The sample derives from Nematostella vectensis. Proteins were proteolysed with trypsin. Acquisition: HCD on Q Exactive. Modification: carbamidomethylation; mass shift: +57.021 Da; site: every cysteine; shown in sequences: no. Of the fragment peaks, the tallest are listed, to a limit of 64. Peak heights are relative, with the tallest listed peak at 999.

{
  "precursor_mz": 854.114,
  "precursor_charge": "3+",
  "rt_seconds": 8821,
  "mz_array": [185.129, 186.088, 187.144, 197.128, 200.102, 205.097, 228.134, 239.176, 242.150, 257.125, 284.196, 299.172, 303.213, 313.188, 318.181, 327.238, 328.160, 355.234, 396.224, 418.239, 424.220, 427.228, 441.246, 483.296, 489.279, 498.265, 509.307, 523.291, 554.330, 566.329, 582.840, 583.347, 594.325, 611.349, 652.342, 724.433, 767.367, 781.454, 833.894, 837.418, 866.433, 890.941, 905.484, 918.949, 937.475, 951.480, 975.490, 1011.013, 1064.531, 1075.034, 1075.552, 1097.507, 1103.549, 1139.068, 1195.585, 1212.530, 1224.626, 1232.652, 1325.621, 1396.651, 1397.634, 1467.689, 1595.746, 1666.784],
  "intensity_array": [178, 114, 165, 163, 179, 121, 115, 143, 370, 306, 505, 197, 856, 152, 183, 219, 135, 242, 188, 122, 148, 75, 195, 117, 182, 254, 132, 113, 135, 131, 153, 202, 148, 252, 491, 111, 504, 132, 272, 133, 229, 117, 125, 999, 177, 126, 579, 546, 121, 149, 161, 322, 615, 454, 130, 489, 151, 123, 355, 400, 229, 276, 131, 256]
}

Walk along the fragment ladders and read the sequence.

The precursor appears at m/z 854.114 with charge 3+; its neutral mass is 2559.320 Da.

y ladder (C-terminus first), start = water + proton (19.018):
y2 303.213: +284.195 = a gap that fits K + R (order open)
y3 418.239: +115.026 = D
y4 489.279: +71.040 = A
y5 652.342: +163.063 = Y
y6 767.367: +115.025 = D
y7 866.433: +99.066 = V
y8 937.475: +71.042 = A
y9 1097.507: +160.032 = C(+57.02)
y10 1212.530: +115.023 = D
y11 1325.621: +113.091 = L/I
y12 1396.651: +71.030 = A
y13 1467.689: +71.038 = A
y14 1595.746: +128.057 = Q
y15 1666.784: +71.038 = A
The gap from the last y ion to the whole peptide (MH+) is 893.54, which corresponds to a gap (residues unknown)

b series (read from the N-terminus; start 1.007, a proton):
b? 284.196: +283.189 = a gap (residues unknown)
b? 355.234: +71.038 = A
b? 611.349: +256.115 = tentatively Q + Q
b? 724.433: +113.084 = L/I
b? 781.454: +57.021 = G

b 781.454 plus y 1666.784 differs from the neutral mass plus two protons by 113.10 = L/I

From these steps alone: <283.189>A<256.115>LGLAQAALDCAVDYAD<284.195>. Read L as L or I.

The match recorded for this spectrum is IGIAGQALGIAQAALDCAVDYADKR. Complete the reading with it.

IGI weighs 283.190, for the gap of 283.189.
GQA weighs 256.117, for the gap of 256.115.
KR weighs 284.196, for the gap of 284.195.
Total: 2559.312 Da calculated, 2559.320 Da from the precursor.

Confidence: confident, 99%
Explained peaks:
* 185.129 = int(IA)
* 186.088 = int(GQ)
* 200.102 = int(QA)
* 242.150 = int(GIA)
* 257.125 = int(AGQ)
* 284.196 = b3
* 299.172 = int(GIAG)
* 303.213 = y2
* 313.188 = int(QAL)
* 327.238 = a4
* 328.160 = int(AGQA)
* 355.234 = b4
* 418.239 = y3
* 489.279 = y4
* 523.291 = b6-NH3
* 594.325 = b7-NH3
* 611.349 = b7
* 652.342 = y5
* 724.433 = b8
* 767.367 = y6
* 781.454 = b9
* 833.894 = y15²⁺
* 866.433 = y7
* 918.949 = y17²⁺
* 937.475 = y8
* 975.490 = y18²⁺
* 1011.013 = y19²⁺
* 1075.034 = y20²⁺
* 1097.507 = y9
* 1103.549 = y21²⁺
* 1139.068 = y22²⁺
* 1212.530 = y10
* 1325.621 = y11
* 1396.651 = y12
* 1467.689 = y13
* 1595.746 = y14
* 1666.784 = y15